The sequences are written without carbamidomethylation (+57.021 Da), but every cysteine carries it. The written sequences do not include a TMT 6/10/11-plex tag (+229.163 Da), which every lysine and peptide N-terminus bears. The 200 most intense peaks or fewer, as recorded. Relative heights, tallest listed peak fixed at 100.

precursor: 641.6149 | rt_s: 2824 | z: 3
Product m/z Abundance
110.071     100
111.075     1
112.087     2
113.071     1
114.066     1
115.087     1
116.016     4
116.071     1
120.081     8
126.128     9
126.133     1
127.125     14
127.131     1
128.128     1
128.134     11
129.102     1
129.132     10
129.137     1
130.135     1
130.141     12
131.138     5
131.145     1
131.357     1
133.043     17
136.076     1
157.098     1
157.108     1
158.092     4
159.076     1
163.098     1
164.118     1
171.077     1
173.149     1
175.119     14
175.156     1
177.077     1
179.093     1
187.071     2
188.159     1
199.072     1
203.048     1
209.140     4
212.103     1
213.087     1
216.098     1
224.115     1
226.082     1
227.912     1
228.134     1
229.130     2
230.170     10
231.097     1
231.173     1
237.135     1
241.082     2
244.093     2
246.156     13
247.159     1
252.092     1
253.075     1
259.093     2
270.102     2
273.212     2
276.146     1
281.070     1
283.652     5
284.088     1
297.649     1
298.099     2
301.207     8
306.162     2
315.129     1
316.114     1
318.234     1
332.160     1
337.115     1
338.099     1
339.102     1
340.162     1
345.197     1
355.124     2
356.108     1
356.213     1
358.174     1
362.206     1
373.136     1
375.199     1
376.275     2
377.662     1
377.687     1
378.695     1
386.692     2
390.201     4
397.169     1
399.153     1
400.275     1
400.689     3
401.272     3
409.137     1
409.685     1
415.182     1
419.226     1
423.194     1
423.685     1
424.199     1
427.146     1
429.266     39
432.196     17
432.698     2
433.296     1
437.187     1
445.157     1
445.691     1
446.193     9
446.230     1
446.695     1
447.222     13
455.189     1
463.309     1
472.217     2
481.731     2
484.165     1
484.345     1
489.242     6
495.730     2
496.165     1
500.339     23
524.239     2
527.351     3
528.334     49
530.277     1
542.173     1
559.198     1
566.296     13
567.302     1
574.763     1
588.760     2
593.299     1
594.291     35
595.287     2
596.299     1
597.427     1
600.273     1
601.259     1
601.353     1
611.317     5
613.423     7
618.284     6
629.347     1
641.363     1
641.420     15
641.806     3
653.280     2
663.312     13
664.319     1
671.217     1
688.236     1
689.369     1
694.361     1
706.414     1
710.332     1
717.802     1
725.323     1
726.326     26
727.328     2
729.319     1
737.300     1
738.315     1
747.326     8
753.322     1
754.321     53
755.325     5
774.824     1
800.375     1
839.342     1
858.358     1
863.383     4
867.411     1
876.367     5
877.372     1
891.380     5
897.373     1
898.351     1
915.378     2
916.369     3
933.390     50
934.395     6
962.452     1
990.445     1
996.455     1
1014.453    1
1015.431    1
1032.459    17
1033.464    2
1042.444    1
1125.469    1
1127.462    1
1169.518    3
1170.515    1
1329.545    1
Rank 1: CGFCHVGEEENEAR
Assignment confidence: very strong, 99%
Runners-up: none
Modifications: only the fixed ones
Molecular formula: C75[13C]4H120N23[15N]O28S2
Error: -1.1 ppm
Share of listed intensity explained: 68%
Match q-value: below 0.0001
Explained peaks: 110.071: imm H, 111.075: imm H isotope, 112.087: imm R-NH3, 120.081: imm F, 126.128: tag reporter, 126.133: tag reporter, 127.125: tag reporter, 127.131: tag reporter, 128.128: tag reporter, 128.134: tag reporter, 129.102: int VG-CO, 129.132: tag reporter, 129.137: tag reporter, 130.135: tag reporter, 130.141: tag reporter, 131.138: tag reporter, 131.145: tag reporter, 133.043: imm C(cam), 157.098: int VG, 157.108: y1-H2O, 158.092: y1-NH3, 159.076: int GE-CO, 175.119: y1, 187.071: int GE, 209.140: int HV-CO, 216.098: int EN-CO, 226.082: int EN-H2O, 229.130: y2-NH3, 230.170: whole tag, 231.097: int EE-CO, 231.173: whole tag isotope, 237.135: int HV, 241.082: int EE-H2O, 244.093: int EN, 246.156: y2, 247.159: y2 isotope, 259.093: int EE, 270.102: int CH-CO, 298.099: int CH, 315.129: int NEA, 316.114: int GEE, 355.124: int EEN-H2O, 358.174: y3-NH3, 362.206: a1, 373.136: int EEN, 375.199: y3, 390.201: b1, 415.182: int VGEE, 419.226: a2, 437.187: b5-H2O++, 445.157: int GEEE, 446.193: b5++, 446.695: b5++ isotope, 447.222: b2, 472.217: y4-NH3, 489.242: y4, 495.730: b6++, 524.239: b7++, 566.296: a3, 567.302: a3 isotope, 588.760: b8++, 594.291: b3, 600.273: y5-H2O, 601.259: y5-NH3, 618.284: y5, 653.280: b9++, 717.802: b10++, 726.326: a4, 727.328: a4 isotope, 729.319: y6-H2O, 747.326: y6, 754.321: b4, 755.325: b4 isotope, 774.824: b11++, 839.342: b12++, 858.358: y7-H2O, 863.383: a5, 876.367: y7, 877.372: y7 isotope, 891.380: b5, 915.378: y8-H2O, 916.369: y8-NH3, 933.390: y8, 934.395: y8 isotope, 962.452: a6, 990.445: b6, 1014.453: y9-H2O, 1015.431: y9-NH3, 1032.459: y9, 1033.464: y9 isotope, 1169.518: y10, 1170.515: y10 isotope, 1329.545: y11

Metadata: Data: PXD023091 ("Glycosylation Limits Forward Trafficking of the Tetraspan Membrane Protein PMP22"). Sample source (organism): Homo sapiens. Conditions of this sample: strain: HEK293; material: cell lysate; treatment: anti-myc co-immunoprecipitation (PMP22 bait); extract: anti-myc immunoprecipitate; method: TMT 6-plex, MudPIT LC-MS/MS. For digestion, trypsin was used. Acquired with HCD fragmentation.